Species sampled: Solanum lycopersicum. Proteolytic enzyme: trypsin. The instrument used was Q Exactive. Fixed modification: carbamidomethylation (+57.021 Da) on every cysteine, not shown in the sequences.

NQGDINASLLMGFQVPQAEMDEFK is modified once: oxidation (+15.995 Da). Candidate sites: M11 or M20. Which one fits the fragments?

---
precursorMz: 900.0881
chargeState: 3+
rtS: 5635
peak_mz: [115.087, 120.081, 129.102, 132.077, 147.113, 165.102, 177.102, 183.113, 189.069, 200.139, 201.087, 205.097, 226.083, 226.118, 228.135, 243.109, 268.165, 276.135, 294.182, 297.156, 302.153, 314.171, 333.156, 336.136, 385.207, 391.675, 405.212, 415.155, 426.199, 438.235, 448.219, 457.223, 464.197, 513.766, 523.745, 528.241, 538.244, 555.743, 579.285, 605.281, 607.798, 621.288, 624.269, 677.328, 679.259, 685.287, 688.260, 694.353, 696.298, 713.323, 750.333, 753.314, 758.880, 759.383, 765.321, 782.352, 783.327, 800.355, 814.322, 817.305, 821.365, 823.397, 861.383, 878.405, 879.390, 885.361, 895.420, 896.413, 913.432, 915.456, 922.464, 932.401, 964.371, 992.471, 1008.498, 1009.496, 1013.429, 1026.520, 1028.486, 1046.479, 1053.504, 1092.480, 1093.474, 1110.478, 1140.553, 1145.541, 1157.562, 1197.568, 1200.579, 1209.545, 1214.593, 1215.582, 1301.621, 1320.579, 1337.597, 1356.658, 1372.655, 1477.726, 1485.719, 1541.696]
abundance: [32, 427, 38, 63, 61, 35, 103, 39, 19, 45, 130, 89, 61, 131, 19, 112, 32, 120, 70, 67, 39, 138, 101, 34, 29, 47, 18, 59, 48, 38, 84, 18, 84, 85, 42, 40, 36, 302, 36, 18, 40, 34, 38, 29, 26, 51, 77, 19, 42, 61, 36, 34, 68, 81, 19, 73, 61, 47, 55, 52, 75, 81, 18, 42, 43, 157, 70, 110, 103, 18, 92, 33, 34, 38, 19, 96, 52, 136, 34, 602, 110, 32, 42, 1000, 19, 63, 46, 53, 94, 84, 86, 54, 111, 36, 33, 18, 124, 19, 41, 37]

A modification at M20 accounts for y9^2 at 555.743, y7 at 885.361 and y9 at 1110.478, whereas one at M11 does not. The modified residue is M20: NQGDINASLLMGFQVPQAEM[+15.9949]DEFK.

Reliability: firm, 99%
Marked peaks:
1110.478 → y9
1046.479 → y9-CH4SO
120.081 → imm. F
555.743 → y9^2
885.361 → y7
1026.520 → b10
226.118 → internal-PQ
276.135 → internal-FQ
243.109 → b2
896.413 → b9-NH3
913.432 → b9
177.102 → internal-GF-CO
333.156 → internal-GFQ
1009.496 → b10-NH3
205.097 → internal-GF
1214.593 → b12
464.197 → internal-MGFQ
1209.545 → y10
688.260 → internal-PQAEM[+15.9949]D
821.365 → y7-CH4SO
294.182 → y2
895.420 → b9-H2O
297.156 → internal-PQA
1145.541 → y10-CH4SO
147.113 → y1
783.327 → b8-NH3
226.083 → b2-NH3
713.323 → b7
415.155 → b4
814.322 → y6
1197.568 → b12-NH3
1013.429 → y8
685.287 → y5
426.199 → internal-PQAE
800.355 → b8
1157.562 → b11
200.139 → internal-IN-CO
696.298 → b7-NH3
523.745 → y9-CH4SO^2
528.241 → b5
302.153 → internal-LMG
129.102 → y1-H2O
624.269 → b6-H2O
1541.696 → y13
750.333 → y6-CH4SO
1320.579 → y11-NH3
621.288 → y5-CH4SO
336.136 → internal-MGF
1337.597 → y11
189.069 → internal-MG
228.135 → internal-IN
405.212 → y3-H2O
605.281 → y10^2
Likely also present: EALLATFMVEQQGSFK (2+), giving b2 201.087, b3 314.171, y4 438.235, y6 694.353, y7 823.397, y8 922.464, y9 1053.504, y10 1200.579, y11 1301.621, y12 1372.655